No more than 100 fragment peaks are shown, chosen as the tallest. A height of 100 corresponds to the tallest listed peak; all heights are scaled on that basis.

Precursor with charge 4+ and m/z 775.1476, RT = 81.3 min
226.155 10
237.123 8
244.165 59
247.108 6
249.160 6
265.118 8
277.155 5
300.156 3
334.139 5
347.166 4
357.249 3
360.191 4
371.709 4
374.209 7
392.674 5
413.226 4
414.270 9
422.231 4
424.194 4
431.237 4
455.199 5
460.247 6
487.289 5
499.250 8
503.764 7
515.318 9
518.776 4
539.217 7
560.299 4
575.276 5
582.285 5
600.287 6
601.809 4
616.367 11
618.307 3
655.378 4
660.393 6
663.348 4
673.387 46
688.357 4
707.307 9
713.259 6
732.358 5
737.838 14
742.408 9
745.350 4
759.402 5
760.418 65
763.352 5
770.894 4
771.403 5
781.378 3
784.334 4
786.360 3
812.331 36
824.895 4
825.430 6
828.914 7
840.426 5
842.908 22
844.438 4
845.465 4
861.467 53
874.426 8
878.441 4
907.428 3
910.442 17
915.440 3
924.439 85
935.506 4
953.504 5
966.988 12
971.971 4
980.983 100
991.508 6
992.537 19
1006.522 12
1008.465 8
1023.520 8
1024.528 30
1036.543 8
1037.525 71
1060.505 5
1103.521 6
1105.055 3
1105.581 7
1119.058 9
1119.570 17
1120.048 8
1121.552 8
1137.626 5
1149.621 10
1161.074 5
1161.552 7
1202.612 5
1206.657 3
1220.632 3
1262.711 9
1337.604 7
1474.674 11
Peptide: AQSHDC[Propionamide]VPVLSEHPLYILYTSGTTGLPK, very strong
Mods: propionamide on C6
Molecular formula: C139H217N35O43S
Error: +0.7 ppm
Share of listed intensity explained: 73%
Bonds covered: 21 of 27
Species: Bos taurus
Neutral mass: 3096.561 Da
What each peak is: 226.155 y(2)-H2O | 237.123 YT-CO internal | 244.165 y(2) | 247.108 YT-H2O internal | 249.160 y(5)-H2O(2+) | 265.118 YT internal | 277.155 LY internal | 357.249 y(3) | 371.709 y(8)-H2O(2+) | 374.209 PLY internal | 414.270 y(4) | 422.231 y(9)-H2O(2+) | 424.194 b(4) | 431.237 y(9)(2+) | 455.199 b(8)(2+) | 487.289 PLYI internal | 503.764 y(10)-H2O(2+) | 515.318 y(5) | 539.217 b(5) | 616.367 y(6) | 655.378 y(7)-H2O | 663.348 PVLSEH internal | 673.387 y(7) | 713.259 b(6) | 737.838 b(13)(2+) | 742.408 y(8)-H2O | 760.418 y(8) | 770.894 precursor-NH3(4+) | 784.334 a(7) | 786.360 b(14)(2+) | 812.331 b(7) | 842.908 b(15)(2+) | 844.438 y(9)-NH3 | 861.467 y(9) | 915.440 b(16)-H2O(2+) | 924.439 b(16)(2+) | 971.971 b(17)-H2O(2+) | 980.983 b(17)(2+) | 1006.522 y(10)-H2O | 1008.465 b(9) | 1024.528 y(10) | 1037.525 b(18)(2+) | 1103.521 b(10)-H2O | 1119.058 b(19)(2+) | 1119.570 b(19)(2+) isotope | 1161.074 b(20)-NH3(2+) | 1337.604 b(12) | 1474.674 b(13)

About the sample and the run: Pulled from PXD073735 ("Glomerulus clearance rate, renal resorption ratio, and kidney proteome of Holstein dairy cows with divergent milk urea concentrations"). The sample is from Bos taurus. Conditions of this sample: strain: German Holstein; material: kidney cortex and medulla; medium: total mixed ration, 15% crude protein. For digestion, trypsin was used. Instrument | Q Exactive HF.